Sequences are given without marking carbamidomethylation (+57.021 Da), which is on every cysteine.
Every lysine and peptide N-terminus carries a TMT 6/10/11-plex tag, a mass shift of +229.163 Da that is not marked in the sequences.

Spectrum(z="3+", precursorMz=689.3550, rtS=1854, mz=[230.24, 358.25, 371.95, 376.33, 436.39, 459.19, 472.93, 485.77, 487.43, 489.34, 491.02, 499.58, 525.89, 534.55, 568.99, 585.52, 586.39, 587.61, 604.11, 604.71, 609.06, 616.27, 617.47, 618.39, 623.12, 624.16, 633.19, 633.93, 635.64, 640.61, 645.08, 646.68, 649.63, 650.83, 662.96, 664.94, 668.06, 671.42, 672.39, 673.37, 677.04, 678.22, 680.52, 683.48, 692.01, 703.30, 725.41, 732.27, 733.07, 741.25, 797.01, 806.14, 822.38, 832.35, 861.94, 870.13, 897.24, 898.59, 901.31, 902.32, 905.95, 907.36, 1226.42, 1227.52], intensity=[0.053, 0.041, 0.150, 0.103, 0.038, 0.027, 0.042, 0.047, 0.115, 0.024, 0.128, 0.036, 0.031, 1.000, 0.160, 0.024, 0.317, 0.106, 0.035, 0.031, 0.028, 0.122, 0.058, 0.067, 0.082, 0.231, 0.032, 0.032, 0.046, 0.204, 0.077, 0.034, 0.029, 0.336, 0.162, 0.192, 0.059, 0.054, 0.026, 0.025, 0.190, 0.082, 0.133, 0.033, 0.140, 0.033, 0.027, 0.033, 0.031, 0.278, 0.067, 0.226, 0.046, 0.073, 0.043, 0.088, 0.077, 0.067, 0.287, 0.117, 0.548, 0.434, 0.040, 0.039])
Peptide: QEESES[+79.9663]PVERPLK
Match confidence: very strong, 99%
Mods: phosphorylation on S6
Molecular formula: C80[13C]8H147N20[15N]2O32P
Theoretical neutral mass: 2065.0498 Da
Protein's organism: Homo sapiens
Observed mass: 2065.043 Da
Fragment matches: 371.95 [y4(2+)] | 376.33 [y1] | 436.39 [y5(2+)] | 485.77 [y6(2+)] | 487.43 [b2] | 489.34 [y2] | 534.55 [y7(2+)] | 568.99 [y8-H3PO4(2+)] | 586.39 [y3] | 616.27 [b3] | 662.96 [b9(2+)] | 677.04 [y10-H3PO4(2+)] | 683.48 [p-H2O(3+)] | 692.01 [b10-H3PO4(2+)] | 703.30 [b4] | 741.25 [b10(2+) or y11-H3PO4(2+)] | 797.01 [b12-H3PO4(2+)] | 806.14 [y12-H3PO4(2+)] | 832.35 [b5] | 901.31 [b6-H3PO4] | 902.32 [b6-H3PO4 isotope]

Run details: The biological source of the sample is Homo sapiens. Conditions of this sample: strain: HEK293T; material: cells; extract: phosphopeptide enrichment (Fe-NTA); fraction: 3. Digestion enzyme: trypsin. The peptide ions were fragmented by CID; the mass spectrometer was Orbitrap Fusion Lumos. Low-resolution MS/MS; allow 0.5 m/z on fragment masses.